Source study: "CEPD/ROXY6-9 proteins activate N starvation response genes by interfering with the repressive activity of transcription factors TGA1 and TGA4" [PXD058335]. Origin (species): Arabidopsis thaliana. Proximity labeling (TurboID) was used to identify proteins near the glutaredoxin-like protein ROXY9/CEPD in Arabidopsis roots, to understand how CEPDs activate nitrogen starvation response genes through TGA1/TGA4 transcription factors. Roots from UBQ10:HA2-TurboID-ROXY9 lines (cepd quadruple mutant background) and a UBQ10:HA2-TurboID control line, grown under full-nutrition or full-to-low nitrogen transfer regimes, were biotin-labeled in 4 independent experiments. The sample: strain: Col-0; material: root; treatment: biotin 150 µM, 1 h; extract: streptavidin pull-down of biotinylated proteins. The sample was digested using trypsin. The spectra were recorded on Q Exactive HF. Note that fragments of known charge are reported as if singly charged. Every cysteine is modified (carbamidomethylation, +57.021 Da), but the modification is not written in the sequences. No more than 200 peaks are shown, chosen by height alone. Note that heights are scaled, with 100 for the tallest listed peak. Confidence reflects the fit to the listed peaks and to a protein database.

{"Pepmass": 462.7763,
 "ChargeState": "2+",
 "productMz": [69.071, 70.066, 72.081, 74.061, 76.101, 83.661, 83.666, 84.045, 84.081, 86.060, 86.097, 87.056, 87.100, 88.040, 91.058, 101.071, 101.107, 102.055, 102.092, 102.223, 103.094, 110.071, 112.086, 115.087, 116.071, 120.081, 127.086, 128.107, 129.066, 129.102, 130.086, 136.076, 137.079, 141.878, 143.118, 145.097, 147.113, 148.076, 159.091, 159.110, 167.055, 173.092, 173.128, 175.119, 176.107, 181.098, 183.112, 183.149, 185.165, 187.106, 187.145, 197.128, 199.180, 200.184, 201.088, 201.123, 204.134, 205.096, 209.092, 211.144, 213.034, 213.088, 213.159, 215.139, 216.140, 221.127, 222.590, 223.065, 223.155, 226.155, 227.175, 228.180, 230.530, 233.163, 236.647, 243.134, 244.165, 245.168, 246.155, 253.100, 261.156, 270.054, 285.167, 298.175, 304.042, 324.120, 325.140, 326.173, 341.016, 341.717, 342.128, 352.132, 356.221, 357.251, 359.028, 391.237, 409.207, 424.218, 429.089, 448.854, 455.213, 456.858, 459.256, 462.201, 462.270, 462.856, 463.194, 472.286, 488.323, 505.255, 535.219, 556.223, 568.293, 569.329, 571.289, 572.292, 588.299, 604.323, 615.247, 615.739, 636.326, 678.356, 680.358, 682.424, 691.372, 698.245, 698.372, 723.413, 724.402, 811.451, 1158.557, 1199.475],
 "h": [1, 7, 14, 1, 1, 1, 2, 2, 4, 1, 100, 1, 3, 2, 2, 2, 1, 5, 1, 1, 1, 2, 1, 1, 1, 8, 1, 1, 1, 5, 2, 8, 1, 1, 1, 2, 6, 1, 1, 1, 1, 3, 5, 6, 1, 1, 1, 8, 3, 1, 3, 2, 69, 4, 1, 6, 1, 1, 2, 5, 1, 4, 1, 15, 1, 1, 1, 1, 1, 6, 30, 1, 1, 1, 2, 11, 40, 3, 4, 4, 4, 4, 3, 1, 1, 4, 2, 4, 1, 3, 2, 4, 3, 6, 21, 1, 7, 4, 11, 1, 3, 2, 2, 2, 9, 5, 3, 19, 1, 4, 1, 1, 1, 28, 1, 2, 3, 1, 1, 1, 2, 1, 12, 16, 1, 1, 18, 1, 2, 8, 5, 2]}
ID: LLEPDIPK
Chance of being right: 90%
Mods: none; Mass error: +5.7 ppm; Intensity explained: 62%; Backbone bonds with an ion: 6 of 7; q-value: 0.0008; Precursor neutral mass: 923.538 Da; Stretches of unproven order: P4-D5
Annotated peaks:
  70.066 immonium P
  84.045 immonium E-H2O
  84.081 immonium K-NH3
  86.097 immonium L/I
  87.100 immonium L/I 13C
  88.040 immonium D
  101.107 immonium K
  102.055 immonium E
  129.102 y1-H2O
  130.086 y1-NH3
  147.113 y1
  183.149 internal IP-CO
  199.180 a2
  200.184 a2 13C
  211.144 internal IP
  213.088 internal PD
  215.139 internal LE-CO
  216.140 internal LE-CO 13C
  226.155 y2-H2O
  227.175 b2
  228.180 b2 13C
  243.134 internal LE
  244.165 y2
  245.168 y2 13C
  285.167 y5 2+
  324.120 internal EPD-H2O
  326.173 internal PDI
  342.128 internal EPD
  356.221 b3
  357.251 y3
  455.213 internal LEPD
  568.293 b5
  569.329 y5
  680.358 y6-H2O
  698.372 y6
  811.451 y7